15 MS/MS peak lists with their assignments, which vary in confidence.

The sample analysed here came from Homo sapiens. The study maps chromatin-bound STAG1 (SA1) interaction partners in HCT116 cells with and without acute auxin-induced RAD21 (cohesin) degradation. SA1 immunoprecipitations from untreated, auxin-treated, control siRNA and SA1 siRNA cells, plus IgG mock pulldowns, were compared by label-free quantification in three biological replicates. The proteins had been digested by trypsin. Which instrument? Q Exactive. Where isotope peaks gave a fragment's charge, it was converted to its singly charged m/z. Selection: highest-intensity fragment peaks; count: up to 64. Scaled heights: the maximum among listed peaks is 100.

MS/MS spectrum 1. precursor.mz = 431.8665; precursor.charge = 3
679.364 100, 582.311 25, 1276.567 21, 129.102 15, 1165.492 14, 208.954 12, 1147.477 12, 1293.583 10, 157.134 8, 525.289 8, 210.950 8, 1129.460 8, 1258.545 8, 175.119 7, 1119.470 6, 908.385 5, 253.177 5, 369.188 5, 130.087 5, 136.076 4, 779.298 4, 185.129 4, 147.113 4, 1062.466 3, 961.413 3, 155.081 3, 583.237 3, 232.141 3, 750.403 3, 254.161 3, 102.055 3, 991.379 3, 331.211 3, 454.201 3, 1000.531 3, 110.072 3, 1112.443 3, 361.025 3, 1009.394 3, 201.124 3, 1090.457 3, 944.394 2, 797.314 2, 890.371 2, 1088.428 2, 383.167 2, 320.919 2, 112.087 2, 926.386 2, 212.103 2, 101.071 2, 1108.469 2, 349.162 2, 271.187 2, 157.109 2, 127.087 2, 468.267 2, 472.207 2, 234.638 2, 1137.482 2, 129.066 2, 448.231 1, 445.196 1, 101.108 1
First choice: RPDQQLQGEGK with a calcium ion in place of two protons (+37.947 Da); the site is not settled [0.40] / anything else [0.60]
Matched peaks: 147.11 = y1; 1137.48 = y10; 254.16 = b2; 369.19 = b3; 1090.46 = b9; 1147.48 = b10; 129.10 = y1-H2O; 130.09 = y1-NH3; 908.39 = y8-NH3; 454.20 = y8-H2O²⁺; 1119.47 = y10-H2O; 1129.46 = b10-H2O; 1062.47 = a9; 1293.58 = parent; 101.07 = imm Q; 101.11 = imm K; 112.09 = imm R-NH3

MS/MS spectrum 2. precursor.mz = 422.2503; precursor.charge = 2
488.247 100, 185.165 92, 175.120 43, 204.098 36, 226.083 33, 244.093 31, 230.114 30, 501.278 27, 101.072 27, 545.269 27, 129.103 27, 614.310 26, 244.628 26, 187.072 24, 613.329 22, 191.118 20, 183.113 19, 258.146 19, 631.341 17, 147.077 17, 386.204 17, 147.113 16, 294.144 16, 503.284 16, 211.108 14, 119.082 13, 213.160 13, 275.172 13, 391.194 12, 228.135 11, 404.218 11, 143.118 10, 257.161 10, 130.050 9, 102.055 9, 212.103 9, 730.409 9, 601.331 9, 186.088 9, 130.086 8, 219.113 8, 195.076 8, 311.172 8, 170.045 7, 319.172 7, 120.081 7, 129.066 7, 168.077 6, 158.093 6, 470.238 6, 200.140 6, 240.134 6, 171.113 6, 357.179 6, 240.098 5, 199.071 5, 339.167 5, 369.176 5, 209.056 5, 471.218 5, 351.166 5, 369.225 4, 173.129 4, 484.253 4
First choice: LVQVEQK [0.99]
Matched peaks: 147.11 = y1; 275.17 = y2; 404.22 = y3; 503.28 = y4; 631.34 = y5; 730.41 = y6; 213.16 = b2; 129.10 = y1-H2O; 130.09 = y1-NH3; 257.16 = y2-H2O; 258.15 = y2-NH3; 386.20 = y3-H2O; 613.33 = y5-H2O; 614.31 = y5-NH3; 185.17 = a2; 339.17 = internal QVE-H2O; 357.18 = internal QVE; 101.07 = imm Q; 102.06 = imm E

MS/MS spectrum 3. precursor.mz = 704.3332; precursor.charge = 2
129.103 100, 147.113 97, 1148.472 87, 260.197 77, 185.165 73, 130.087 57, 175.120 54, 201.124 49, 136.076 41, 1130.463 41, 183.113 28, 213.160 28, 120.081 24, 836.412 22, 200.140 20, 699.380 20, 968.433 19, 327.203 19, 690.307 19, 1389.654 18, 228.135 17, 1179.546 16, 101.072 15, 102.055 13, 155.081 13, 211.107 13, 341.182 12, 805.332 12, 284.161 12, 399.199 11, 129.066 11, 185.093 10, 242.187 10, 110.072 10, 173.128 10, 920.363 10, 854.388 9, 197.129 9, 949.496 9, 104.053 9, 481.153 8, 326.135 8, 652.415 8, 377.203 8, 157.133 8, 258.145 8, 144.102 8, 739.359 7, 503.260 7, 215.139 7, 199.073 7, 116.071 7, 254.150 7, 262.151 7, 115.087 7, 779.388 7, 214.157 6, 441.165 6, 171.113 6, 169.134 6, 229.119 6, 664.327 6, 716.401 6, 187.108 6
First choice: EVDDLGPEVGDIK plus a sodium ion in place of a proton (+21.982 Da), site not determined [0.90]
Matched peaks: 147.11 = y1; 260.20 = y2; 779.39 = y7; 836.41 = y8; 949.50 = y9; 1179.55 = y11; 229.12 = b2; 1148.47 = b11; 129.10 = y1-H2O; 130.09 = y1-NH3; 242.19 = y2-H2O; 664.33 = y6-H2O; 211.11 = b2-H2O; 326.14 = b3-H2O; 441.17 = b4-H2O; 1130.46 = b11-H2O; 102.06 = a1; 201.12 = a2

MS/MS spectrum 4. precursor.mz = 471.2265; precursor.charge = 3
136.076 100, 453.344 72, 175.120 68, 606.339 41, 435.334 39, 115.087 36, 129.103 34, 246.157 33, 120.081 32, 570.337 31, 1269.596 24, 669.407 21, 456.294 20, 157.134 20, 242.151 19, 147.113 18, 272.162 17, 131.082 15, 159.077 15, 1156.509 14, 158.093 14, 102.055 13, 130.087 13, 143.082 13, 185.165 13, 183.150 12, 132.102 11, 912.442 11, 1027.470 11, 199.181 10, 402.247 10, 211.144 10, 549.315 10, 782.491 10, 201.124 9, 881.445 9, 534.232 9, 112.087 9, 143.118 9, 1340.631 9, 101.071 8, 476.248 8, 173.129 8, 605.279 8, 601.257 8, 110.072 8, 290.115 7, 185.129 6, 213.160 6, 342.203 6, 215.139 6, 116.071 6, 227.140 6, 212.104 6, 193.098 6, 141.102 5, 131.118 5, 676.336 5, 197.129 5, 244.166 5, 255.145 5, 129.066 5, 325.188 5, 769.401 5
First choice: AALEDTLAETEAR and a sodium ion in place of a proton (+21.982 Da), position not fixed by the fragments [0.90]
Matched peaks: 175.12 = y1; 246.16 = y2; 476.25 = y4; 1027.47 = y9; 1156.51 = y10; 1269.60 = y11; 1340.63 = y12; 143.08 = b2; 158.09 = y1-NH3; 115.09 = a2; 102.06 = imm E; 112.09 = imm R-NH3

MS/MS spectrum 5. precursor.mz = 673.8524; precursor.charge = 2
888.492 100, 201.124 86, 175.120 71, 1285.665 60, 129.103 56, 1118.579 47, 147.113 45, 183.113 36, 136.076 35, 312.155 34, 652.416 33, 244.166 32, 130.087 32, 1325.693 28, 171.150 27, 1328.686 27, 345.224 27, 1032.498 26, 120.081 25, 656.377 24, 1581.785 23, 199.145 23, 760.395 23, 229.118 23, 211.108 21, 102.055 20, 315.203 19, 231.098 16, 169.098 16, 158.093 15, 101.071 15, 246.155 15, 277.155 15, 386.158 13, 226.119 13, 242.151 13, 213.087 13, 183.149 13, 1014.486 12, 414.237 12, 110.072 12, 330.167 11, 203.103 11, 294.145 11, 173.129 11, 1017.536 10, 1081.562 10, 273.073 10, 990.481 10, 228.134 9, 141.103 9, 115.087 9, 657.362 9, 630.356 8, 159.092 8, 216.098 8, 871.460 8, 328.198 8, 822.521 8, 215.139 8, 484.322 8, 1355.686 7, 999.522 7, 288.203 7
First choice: EVTEPLNLNPAK and a sodium ion in place of a proton (+21.982 Da), position not fixed by the fragments [0.40] / anything else [0.60]
Matched peaks: 147.11 = y1; 315.20 = y3; 656.38 = y6; 1017.54 = y9; 1118.58 = y10; 229.12 = b2; 330.17 = b3; 1032.50 = b9; 129.10 = y1-H2O; 130.09 = y1-NH3; 999.52 = y9-H2O; 211.11 = b2-H2O; 312.16 = b3-H2O; 1014.49 = b9-H2O; 102.06 = a1; 201.12 = a2

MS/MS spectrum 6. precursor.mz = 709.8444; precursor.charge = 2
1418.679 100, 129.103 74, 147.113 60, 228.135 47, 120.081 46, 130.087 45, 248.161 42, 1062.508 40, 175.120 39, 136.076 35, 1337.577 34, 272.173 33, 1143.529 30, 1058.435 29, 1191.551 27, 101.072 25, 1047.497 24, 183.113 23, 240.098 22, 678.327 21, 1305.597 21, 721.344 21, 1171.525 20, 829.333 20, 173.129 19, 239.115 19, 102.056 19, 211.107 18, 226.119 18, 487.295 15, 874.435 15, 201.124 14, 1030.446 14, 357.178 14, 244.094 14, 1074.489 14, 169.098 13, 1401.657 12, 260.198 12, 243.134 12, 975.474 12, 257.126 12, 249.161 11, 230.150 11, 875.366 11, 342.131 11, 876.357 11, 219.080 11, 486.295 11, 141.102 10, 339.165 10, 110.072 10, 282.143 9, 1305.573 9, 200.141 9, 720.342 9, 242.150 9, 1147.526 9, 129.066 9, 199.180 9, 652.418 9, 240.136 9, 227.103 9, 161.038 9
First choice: LNESTFDTQITK with a sodium ion in place of a proton (+21.982 Da) (unlocalised) [0.90]
Matched peaks: 147.11 = y1; 248.16 = y2; 874.44 = y7; 975.47 = y8; 1062.51 = y9; 1191.55 = y10; 1305.60 = y11; 228.14 = b2; 357.18 = b3; 829.33 = b7; 1058.44 = b9; 1171.53 = b10; 129.10 = y1-H2O; 130.09 = y1-NH3; 230.15 = y2-H2O; 211.11 = b2-NH3; 339.17 = b3-H2O; 200.14 = a2; 1030.45 = a9; 1143.53 = a10; 1418.68 = parent; 101.07 = imm Q; 102.06 = imm E; 120.08 = imm F

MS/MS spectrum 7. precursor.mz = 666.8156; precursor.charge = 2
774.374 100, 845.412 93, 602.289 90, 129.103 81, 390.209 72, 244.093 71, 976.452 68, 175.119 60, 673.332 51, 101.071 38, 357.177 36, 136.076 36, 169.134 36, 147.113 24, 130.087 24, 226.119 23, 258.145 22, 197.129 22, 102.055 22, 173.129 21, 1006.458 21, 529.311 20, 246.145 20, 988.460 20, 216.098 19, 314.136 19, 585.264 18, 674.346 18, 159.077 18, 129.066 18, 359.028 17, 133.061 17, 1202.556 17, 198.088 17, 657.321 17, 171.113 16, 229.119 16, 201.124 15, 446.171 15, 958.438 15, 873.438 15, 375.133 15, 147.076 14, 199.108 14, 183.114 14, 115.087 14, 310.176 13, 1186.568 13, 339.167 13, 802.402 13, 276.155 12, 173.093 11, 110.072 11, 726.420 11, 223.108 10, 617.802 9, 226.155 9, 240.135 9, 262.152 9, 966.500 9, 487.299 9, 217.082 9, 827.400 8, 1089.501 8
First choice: IN[+0.9840]QMATAPDSQR [0.99]
Matched peaks: 175.12 = y1; 390.21 = y3; 602.29 = y5; 673.33 = y6; 774.37 = y7; 845.41 = y8; 976.45 = y9; 229.12 = b2; 357.18 = b3; 585.26 = y5-NH3; 827.40 = y8-H2O; 958.44 = y9-H2O; 339.17 = b3-H2O; 201.12 = a2; 173.09 = internal AT; 198.09 = internal SQ-H2O; 216.10 = internal SQ; 244.09 = internal N[+0.9840]Q; 375.13 = internal N[+0.9840]QM; 446.17 = internal N[+0.9840]QMA; 101.07 = imm Q

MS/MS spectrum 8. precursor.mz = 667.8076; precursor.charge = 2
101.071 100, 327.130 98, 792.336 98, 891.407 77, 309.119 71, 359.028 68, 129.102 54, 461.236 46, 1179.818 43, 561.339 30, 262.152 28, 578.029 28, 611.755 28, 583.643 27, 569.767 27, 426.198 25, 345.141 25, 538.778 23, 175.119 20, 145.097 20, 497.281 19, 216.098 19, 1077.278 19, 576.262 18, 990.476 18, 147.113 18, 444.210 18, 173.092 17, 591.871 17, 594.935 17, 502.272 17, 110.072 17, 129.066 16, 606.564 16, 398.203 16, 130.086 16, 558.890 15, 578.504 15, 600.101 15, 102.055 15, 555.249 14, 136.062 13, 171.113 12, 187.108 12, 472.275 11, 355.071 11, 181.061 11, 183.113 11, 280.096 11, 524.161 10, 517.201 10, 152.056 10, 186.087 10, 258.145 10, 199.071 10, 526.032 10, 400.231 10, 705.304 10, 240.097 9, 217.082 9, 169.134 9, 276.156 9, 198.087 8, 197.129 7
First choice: ESQVVSEN[+0.9840]GQEK [0.99]
Matched peaks: 147.11 = y1; 276.16 = y2; 461.24 = y4; 576.26 = y5; 705.30 = y6; 792.34 = y7; 891.41 = y8; 990.48 = y9; 217.08 = b2; 345.14 = b3; 444.21 = b4; 129.10 = y1-H2O; 130.09 = y1-NH3; 258.15 = y2-H2O; 199.07 = b2-H2O; 327.13 = b3-H2O; 426.20 = b4-H2O; 102.06 = a1; 101.07 = imm Q

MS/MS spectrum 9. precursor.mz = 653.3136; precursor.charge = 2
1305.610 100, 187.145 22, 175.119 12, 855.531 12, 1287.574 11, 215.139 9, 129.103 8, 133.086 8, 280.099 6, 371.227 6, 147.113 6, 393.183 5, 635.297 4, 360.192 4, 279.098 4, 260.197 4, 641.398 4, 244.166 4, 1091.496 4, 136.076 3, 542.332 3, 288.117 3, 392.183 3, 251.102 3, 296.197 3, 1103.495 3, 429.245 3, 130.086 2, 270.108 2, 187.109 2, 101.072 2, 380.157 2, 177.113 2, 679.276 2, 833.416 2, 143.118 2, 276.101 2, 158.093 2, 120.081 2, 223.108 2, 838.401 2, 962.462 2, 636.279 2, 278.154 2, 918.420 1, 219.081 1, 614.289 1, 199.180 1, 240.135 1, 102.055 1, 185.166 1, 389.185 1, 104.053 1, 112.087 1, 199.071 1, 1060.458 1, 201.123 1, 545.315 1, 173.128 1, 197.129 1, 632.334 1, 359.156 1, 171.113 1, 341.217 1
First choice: TLEESNSGPLMK [0.85] / anything else [0.15]
Matched peaks: 147.11 = y1; 278.15 = y2; 545.32 = y5; 632.33 = y6; 833.42 = y8; 962.46 = y9; 1091.50 = y10; 215.14 = b2; 129.10 = y1-H2O; 130.09 = y1-NH3; 197.13 = b2-H2O; 187.15 = a2; 102.06 = imm E; 104.05 = imm M

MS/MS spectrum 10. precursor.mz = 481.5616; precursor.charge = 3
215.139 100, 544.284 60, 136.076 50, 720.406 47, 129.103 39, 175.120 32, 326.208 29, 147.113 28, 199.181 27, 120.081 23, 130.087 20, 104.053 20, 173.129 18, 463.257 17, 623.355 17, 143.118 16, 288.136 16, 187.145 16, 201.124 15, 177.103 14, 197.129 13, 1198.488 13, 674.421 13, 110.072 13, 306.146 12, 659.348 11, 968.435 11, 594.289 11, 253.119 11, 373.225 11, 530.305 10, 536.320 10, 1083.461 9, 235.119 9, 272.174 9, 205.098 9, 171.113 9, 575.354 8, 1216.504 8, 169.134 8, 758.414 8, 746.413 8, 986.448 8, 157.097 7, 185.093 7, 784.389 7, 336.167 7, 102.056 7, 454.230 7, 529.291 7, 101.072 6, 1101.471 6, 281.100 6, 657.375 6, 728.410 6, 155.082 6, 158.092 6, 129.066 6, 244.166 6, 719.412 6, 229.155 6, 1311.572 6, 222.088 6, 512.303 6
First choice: IIDDSDSNLSVVK with a calcium ion in place of two protons (+37.947 Da); the site is not settled [0.25] / ILDDSDSNLSVVK with a calcium ion in place of two protons (+37.947 Da); the site is not settled [0.10] / anything else [0.65]
These differ only by I and L, which have the same mass.
Matched peaks (best match): 147.11 = y1; 173.13 = y3²⁺; 986.45 = y9; 1101.47 = y10; 1216.50 = y11; 129.10 = y1-H2O; 130.09 = y1-NH3; 229.16 = y2-NH3; 968.44 = y9-H2O; 1083.46 = y10-H2O; 1198.49 = y11-H2O; 1311.57 = y12-H2O; 199.18 = a2

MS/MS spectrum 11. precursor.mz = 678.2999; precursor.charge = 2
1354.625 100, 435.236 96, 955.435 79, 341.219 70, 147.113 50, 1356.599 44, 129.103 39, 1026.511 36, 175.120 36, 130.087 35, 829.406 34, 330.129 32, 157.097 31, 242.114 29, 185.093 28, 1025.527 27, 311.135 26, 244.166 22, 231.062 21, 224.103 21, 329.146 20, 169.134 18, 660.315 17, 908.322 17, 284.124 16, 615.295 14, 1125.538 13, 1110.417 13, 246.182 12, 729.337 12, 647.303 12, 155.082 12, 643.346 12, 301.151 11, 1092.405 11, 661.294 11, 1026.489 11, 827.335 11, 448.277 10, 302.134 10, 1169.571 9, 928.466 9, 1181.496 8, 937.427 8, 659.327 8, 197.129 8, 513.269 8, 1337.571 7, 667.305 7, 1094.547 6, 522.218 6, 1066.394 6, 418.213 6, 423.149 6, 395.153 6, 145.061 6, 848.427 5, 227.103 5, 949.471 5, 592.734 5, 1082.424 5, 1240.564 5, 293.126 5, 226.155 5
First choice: DDVAPESGDTTVK + a sodium ion in place of a proton (+21.982 Da) (site open) [0.90]
Matched peaks: 147.11 = y1; 246.18 = y2; 448.28 = y4; 729.34 = y7; 955.44 = y9; 1125.54 = y11; 1240.56 = y12; 231.06 = b2; 330.13 = b3; 908.32 = b9; 1110.42 = b11; 129.10 = y1-H2O; 130.09 = y1-NH3; 937.43 = y9-H2O; 1092.41 = b11-H2O; 302.13 = a3; 1082.42 = a11

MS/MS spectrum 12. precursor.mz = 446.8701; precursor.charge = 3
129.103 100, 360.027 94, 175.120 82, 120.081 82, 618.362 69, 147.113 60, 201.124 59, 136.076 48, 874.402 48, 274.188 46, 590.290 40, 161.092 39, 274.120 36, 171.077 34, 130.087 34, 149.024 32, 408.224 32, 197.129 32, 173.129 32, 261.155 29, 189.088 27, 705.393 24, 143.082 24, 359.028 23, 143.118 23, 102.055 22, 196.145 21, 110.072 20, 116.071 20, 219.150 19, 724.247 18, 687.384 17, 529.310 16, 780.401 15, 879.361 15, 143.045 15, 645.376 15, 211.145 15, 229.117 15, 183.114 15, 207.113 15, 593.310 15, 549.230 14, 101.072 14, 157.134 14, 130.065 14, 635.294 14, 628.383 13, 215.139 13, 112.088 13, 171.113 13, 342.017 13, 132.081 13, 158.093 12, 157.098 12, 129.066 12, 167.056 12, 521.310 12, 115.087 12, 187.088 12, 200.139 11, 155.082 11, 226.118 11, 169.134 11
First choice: no confident match

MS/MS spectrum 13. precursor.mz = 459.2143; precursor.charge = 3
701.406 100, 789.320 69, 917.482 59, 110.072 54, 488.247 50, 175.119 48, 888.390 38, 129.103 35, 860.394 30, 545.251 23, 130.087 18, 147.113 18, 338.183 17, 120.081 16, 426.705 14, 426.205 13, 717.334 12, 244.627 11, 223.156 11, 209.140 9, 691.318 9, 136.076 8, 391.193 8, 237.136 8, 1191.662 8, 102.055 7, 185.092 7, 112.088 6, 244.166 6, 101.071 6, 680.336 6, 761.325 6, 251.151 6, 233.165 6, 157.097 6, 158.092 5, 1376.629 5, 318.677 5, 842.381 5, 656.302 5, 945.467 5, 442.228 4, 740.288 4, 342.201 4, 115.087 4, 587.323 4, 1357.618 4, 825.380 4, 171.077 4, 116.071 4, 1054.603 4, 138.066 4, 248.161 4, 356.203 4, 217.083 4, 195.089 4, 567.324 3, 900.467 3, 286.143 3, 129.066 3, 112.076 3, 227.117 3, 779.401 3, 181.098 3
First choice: HIQKEDVPSER, carrying a calcium ion in place of two protons (+37.947 Da) at an undetermined site [0.90]
Matched peaks: 175.12 = y1; 391.19 = y3; 488.25 = y4; 244.63 = y4²⁺; 740.29 = y6; 251.15 = b2; 318.68 = b5²⁺; 789.32 = b6; 888.39 = b7; 158.09 = y1-NH3; 223.16 = a2; 761.33 = a6; 860.39 = a7; 101.07 = imm Q; 102.06 = imm E; 110.07 = imm H; 112.09 = imm R-NH3

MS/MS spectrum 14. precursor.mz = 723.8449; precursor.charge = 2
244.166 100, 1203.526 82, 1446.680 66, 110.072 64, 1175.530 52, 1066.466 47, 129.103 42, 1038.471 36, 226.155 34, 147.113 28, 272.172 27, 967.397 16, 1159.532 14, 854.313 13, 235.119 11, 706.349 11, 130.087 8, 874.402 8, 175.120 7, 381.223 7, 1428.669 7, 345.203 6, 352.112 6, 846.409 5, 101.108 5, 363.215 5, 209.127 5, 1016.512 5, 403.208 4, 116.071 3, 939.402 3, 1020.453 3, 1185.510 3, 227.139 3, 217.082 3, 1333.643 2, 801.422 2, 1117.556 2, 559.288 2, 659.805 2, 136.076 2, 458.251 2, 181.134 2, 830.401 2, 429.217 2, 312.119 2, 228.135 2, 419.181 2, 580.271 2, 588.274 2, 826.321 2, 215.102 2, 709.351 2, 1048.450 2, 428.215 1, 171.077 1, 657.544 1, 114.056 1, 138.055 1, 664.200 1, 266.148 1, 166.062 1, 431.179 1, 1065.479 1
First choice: none found

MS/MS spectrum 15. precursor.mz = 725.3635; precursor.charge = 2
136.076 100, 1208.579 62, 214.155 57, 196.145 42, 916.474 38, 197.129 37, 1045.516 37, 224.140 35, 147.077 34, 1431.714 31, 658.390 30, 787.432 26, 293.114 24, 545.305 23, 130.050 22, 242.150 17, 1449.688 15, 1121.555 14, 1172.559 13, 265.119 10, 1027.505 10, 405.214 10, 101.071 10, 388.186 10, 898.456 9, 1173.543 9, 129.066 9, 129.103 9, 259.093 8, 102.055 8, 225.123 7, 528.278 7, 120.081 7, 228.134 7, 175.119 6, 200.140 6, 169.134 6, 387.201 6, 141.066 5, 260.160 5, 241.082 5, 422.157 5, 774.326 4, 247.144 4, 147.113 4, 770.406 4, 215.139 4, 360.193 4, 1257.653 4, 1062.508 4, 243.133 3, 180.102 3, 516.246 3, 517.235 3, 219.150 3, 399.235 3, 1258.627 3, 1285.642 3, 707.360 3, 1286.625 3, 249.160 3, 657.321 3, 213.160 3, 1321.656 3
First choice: QLYEEEIRELQ [0.99]
Matched peaks: 147.08 = y1; 260.16 = y2; 545.31 = y4; 658.39 = y5; 787.43 = y6; 916.47 = y7; 1045.52 = y8; 1208.58 = y9; 1321.66 = y10; 242.15 = b2; 405.21 = b3; 129.07 = y1-H2O; 130.05 = y1-NH3; 243.13 = y2-NH3; 528.28 = y4-NH3; 770.41 = y6-NH3; 898.46 = y7-H2O; 1027.51 = y8-H2O; 224.14 = b2-H2O; 225.12 = b2-NH3; 387.20 = b3-H2O; 388.19 = b3-NH3; 516.25 = b4-H2O; 517.24 = b4-NH3; 774.33 = b6-H2O; 1172.56 = b9-H2O; 1173.54 = b9-NH3; 1285.64 = b10-H2O; 1286.63 = b10-NH3; 101.07 = a1; 214.16 = a2; 241.08 = internal EE-H2O; 259.09 = internal EE; 265.12 = internal YE-CO; 293.11 = internal YE; 399.24 = internal EIR; 422.16 = internal YEE; 102.06 = imm E; 136.08 = imm Y